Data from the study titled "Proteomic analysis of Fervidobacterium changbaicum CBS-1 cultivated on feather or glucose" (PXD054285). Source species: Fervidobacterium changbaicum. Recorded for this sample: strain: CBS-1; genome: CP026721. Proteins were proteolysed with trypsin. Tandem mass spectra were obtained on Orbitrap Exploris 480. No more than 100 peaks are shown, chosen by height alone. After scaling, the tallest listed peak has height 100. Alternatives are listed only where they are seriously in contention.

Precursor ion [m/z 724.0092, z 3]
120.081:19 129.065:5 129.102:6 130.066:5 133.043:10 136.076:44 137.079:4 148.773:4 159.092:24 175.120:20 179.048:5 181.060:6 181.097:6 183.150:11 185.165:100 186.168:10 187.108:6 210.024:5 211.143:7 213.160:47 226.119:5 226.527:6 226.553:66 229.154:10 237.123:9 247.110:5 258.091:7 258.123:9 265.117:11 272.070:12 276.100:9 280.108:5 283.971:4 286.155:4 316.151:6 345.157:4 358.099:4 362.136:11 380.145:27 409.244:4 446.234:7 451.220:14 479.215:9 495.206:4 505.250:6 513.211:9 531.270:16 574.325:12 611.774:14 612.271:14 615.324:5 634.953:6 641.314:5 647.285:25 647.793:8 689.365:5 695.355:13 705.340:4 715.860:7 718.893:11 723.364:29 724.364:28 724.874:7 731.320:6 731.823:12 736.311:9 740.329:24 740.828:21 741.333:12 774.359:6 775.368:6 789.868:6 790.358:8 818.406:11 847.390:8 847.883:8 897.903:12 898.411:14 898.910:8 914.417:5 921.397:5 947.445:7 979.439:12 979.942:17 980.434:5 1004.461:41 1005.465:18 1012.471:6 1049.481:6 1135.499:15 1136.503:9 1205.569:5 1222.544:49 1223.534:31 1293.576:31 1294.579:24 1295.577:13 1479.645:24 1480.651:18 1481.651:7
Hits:
1) VIYTDVWASMGEEDKAAER (0.99)
Chemical formula: C94H144N24O33S | Intensity explained: 64% | Cleavages seen: 15 of 18 | Source protein: Ornithine carbamoyltransferase (argF, A0ABX5QQI8) | Residues: 227-245 | Organism: Fervidobacterium changbaicum | Neutral mass: 2169.006 Da | Cleavage: one end was not made by the enzyme | Order taken from the database: V1-I2, A16-E18
Peak identities:
m/z 136.076: Y immonium
m/z 137.079: Y immonium isotope
m/z 159.092: W immonium
m/z 175.120: y(1)+
m/z 185.165: a(2)+
m/z 186.168: a(2)+ isotope
m/z 213.160: b(2)+
m/z 237.123: YT-CO internal
m/z 247.110: YT-H2O internal
m/z 258.091: SMG-H2O internal
m/z 258.123: WA internal
m/z 265.117: YT internal
m/z 276.100: SMG internal
m/z 286.155: y(2)-H2O+
m/z 316.151: TDV internal
m/z 345.157: WAS internal
m/z 362.136: YTD-H2O internal
m/z 380.145: YTD internal
m/z 446.234: y(4)+
m/z 479.215: YTDV internal
m/z 574.325: y(5)+
m/z 611.774: y(11)++
m/z 612.271: y(11)++ isotope
m/z 647.285: y(12)++
m/z 689.365: y(6)+
m/z 731.320: y(13)-H2O++
m/z 731.823: y(13)-NH3++
m/z 740.329: y(13)++
m/z 740.828: y(13)++ isotope
m/z 741.333: y(13)++ 2nd isotope
m/z 789.868: y(14)++
m/z 818.406: y(7)+
m/z 847.390: y(15)++
m/z 897.903: y(16)++
m/z 898.411: y(16)++ isotope
m/z 898.910: y(16)++ 2nd isotope
m/z 947.445: y(8)+
m/z 979.439: y(17)++
m/z 979.942: y(17)++ isotope
m/z 1004.461: y(9)+
m/z 1005.465: y(9)+ isotope
m/z 1135.499: y(10)+
m/z 1136.503: y(10)+ isotope
m/z 1205.569: b(11)-H2O+
m/z 1222.544: y(11)+
m/z 1293.576: y(12)+
m/z 1294.579: y(12)+ isotope
m/z 1295.577: y(12)+ 2nd isotope
m/z 1479.645: y(13)+
m/z 1480.651: y(13)+ isotope
m/z 1481.651: y(13)+ 2nd isotope